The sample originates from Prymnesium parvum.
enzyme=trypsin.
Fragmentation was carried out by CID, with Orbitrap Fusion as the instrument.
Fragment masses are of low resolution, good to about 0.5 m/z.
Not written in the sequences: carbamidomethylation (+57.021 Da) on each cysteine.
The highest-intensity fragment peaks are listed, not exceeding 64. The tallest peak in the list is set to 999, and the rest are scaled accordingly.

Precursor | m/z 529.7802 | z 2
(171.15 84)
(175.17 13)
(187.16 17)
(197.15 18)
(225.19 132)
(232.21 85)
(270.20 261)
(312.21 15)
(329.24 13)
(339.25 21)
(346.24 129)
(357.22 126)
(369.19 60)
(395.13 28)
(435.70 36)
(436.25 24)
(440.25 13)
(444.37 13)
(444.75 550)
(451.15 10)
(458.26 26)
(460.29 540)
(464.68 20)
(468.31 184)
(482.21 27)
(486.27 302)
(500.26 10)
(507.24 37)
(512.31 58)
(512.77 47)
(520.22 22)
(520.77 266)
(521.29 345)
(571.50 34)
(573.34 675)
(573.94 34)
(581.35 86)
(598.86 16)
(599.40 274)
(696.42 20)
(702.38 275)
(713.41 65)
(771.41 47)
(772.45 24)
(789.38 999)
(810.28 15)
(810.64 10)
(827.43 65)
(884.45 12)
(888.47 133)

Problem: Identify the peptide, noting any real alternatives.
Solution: GLVSEINNGR (99%)

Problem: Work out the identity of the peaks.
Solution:
175.17 y1+
232.21 y2+
346.24 y3+
460.29 y4+
573.34 y5+
702.38 y6+
789.38 y7+
395.13 y7++
888.47 y8+
444.75 y8++
171.15 b2+
270.20 b3+
357.22 b4+
486.27 b5+
599.40 b6+
713.41 b7+
827.43 b8+
884.45 b9+
771.41 y7-H2O+
339.25 b4-H2O+
468.31 b5-H2O+
581.35 b6-H2O+
696.42 b7-NH3+
458.26 a5+
520.77 precursor-H2O++

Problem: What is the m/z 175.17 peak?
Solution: The ion y1+ gives the peak at m/z 175.17; it corresponds to the last residue (R), charge 1+.

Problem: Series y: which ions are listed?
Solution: y1, y2, y3, y4, y5, y6, y7 and y8.